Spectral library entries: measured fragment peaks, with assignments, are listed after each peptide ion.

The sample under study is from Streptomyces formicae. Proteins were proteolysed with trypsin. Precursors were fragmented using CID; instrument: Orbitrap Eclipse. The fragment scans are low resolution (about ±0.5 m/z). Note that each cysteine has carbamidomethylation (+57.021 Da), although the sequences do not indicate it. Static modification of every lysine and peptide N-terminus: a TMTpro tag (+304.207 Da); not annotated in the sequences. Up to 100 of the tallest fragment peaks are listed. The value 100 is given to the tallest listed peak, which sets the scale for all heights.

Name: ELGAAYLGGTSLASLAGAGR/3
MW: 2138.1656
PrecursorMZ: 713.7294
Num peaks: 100
232.2 2
303.2 2 y3
360.2 13 y4
361.2 3 y4 isotope
431.3 9 y5
432.2 9
451.3 3
452.3 1
455.3 2
455.7 2
460.3 2
511.7 3
512.3 2
540.3 3
540.9 3
544.3 4 y6
545.4 2
546.3 2
547.3 2
557.3 1
562.8 3
563.4 2
565.3 1
568.6 3
569.3 1
582.3 3
619.3 7
619.9 4
631.4 9 y7
632.4 4 y7 isotope
644.9 6
645.4 6
653.8 5
654.4 7
664.3 2
668.9 5
669.5 5
675.5 2 b4
676.7 5
677.7 2
679.0 100
679.8 3
687.9 3
693.4 4
696.3 7
697.3 8 y15(2+)
701.7 5
702.3 14 y8
703.3 2 y8 isotope
703.6 2
704.8 1
705.5 1
733.3 1
733.6 1
745.9 1
746.4 4
747.4 2
754.9 8
755.4 12
756.0 3
789.4 2
790.0 4
797.4 2
797.9 1
798.5 3
798.9 5
804.4 2
815.6 3 y9
816.4 2
837.4 1
840.9 2
841.4 3
845.3 3
846.0 7
846.7 20
855.5 3
881.9 1
890.5 7
891.0 22
891.5 10 b6-H2O
902.4 2
903.5 4
909.6 5 b6
910.6 3 b6 isotope
919.4 6
919.9 3
954.5 1
955.0 6
955.5 3
983.6 2
984.1 1
991.3 1
1022.6 2 b7
1023.6 3
1061.5 1
1079.6 1
1099.5 2
1100.6 2
1117.6 2
1118.6 2
Certainty: 99%

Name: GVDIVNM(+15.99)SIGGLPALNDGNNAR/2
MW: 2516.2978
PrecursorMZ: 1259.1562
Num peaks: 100
531.3 10 y5
532.3 3 y5 isotope
576.3 9 b3
577.3 1 b3 isotope
646.3 2 y6
689.4 3 b4
690.3 1 b4 isotope
760.3 3 y7
788.4 4 b5
788.7 3
789.4 2
873.4 3 y8
874.4 2 y8 isotope
902.4 3 b6
903.5 2 b6 isotope
1024.4 2
1025.4 1
1041.5 21 y10
1042.5 17 y10 isotope
1043.5 3
1049.5 1
1050.5 2
1072.6 2
1094.4 2
1112.7 5
1136.6 2
1137.5 4 y11-NH3
1138.6 6
1154.5 2 y11
1155.7 2 y11 isotope
1159.5 2
1165.7 2
1167.6 2
1168.1 2
1168.7 3
1175.4 2
1181.4 2
1185.5 2
1185.9 2
1192.0 2
1193.0 2
1195.7 2
1197.8 2
1199.3 2
1206.1 3
1211.3 3
1211.8 3
1212.7 5
1218.5 9
1219.1 15
1219.7 7
1220.3 3
1226.7 4
1227.7 100
1228.2 25
1229.1 5
1231.6 7
1232.7 9 b9-NH3
1235.6 4
1241.5 5
1242.0 3
1242.6 3
1268.6 6 y13
1269.6 7
1307.6 2
1363.7 3
1364.7 2
1381.7 1
1382.7 3
1412.8 4
1413.8 3
1414.7 1
1448.8 2
1449.7 2
1450.6 1
1468.8 3 y15
1469.6 4
1476.8 12 b12
1477.8 16
1479.0 1
1552.7 1
1616.9 3 a14
1645.7 2
1666.7 4
1713.7 1
1729.8 3 y17
1730.8 5
1731.8 2
1759.0 2
1765.8 2
1829.9 2
1878.9 2
1924.0 2 y19-H2O
1924.8 1 y19-H2O isotope
1941.9 2
1942.9 6
1943.9 1
1987.0 2 b17
1988.0 10
1988.9 3
Certainty: 99%

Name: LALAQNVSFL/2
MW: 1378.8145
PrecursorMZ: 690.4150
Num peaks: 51
207.1 2
235.0 2
279.2 4 y2
366.2 7 y3
418.2 2
451.3 1
458.3 8
465.2 1 y4
489.3 1
493.8 2
507.3 2
507.8 49
508.3 8
532.3 1
542.3 25
543.1 2
551.4 13
579.3 2 y5
591.3 2
602.4 4 b3
607.3 2
615.3 3
616.0 100
624.8 8
625.4 1
629.9 4
630.4 3
631.4 6
632.4 4
641.3 1
662.3 2
672.2 2
672.8 2
673.4 5 b4
681.3 4 prec-H2O(2+)
681.8 2
707.4 1
748.5 5
749.5 7
750.4 4
778.4 2
801.5 5 b5
915.5 3 b6
962.5 1
1014.6 24 b7
1015.5 3 b7 isotope
1015.9 1
1083.6 5 b8-H2O
1084.7 1
1101.6 11 b8
1102.6 1 b8 isotope
Certainty: 99%

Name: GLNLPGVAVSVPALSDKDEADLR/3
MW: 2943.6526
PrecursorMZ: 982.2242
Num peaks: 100
288.1 15 y2
377.2 4
428.7 7
474.2 4 y4
475.4 4 b2
478.3 15 b7(2+)
478.9 7
513.8 7
514.4 8
575.8 11 y7(2+)
576.2 17
589.4 28 b3
590.3 7 b3 isotope
591.9 7
603.3 15 y5
606.8 4
660.4 4
674.4 9 a4
675.5 4
702.4 76 b4
703.4 26 b4 isotope
733.5 5 y10(2+)
817.4 32 y12(2+)
818.0 28
818.5 10
853.3 4
853.8 5
854.3 5
856.5 12 b6
857.5 8 b6 isotope
858.5 4
867.0 4 y13(2+)
910.5 5 y14(2+)
911.0 10
921.9 4
955.6 16 b7
956.6 10 b7 isotope
960.4 7
1026.5 11 b8
1027.6 6 b8 isotope
1116.5 4
1122.1 12 y19(2+)
1122.6 44
1123.2 10
1125.6 9 b9
1126.6 9
1138.6 7
1150.7 4 y7
1171.6 5
1172.2 25 b18(2+)
1172.6 12
1194.6 4 b10-H2O
1195.6 5 b10-NH3
1236.0 6
1236.7 10 b19(2+)
1237.1 4
1265.7 4 y8
1293.7 16 b11-H2O
1294.7 14 b11-H2O isotope
1295.6 7
1296.7 6
1297.7 4
1311.7 16 b11
1312.8 15 b11 isotope
1329.2 33
1329.7 100 b21(2+)
1330.2 52
1346.7 20
1347.7 11
1352.7 10 y9
1353.7 9 y9 isotope
1358.7 11
1386.8 11
1392.6 10
1393.2 31
1393.8 28
1394.2 25
1394.8 40
1395.2 33
1395.7 42
1396.3 30
1396.8 12
1445.7 4
1446.4 4
1616.8 4
1617.8 4
1633.8 57 y12
1634.8 68 y12 isotope
1635.8 20
1794.9 5 b16
1795.9 4 b16 isotope
1796.9 4
1803.7 4
1804.0 4
1806.8 5
1807.8 5
1808.8 6
1820.0 6 y14
1820.9 9
1955.9 4
Certainty: 99%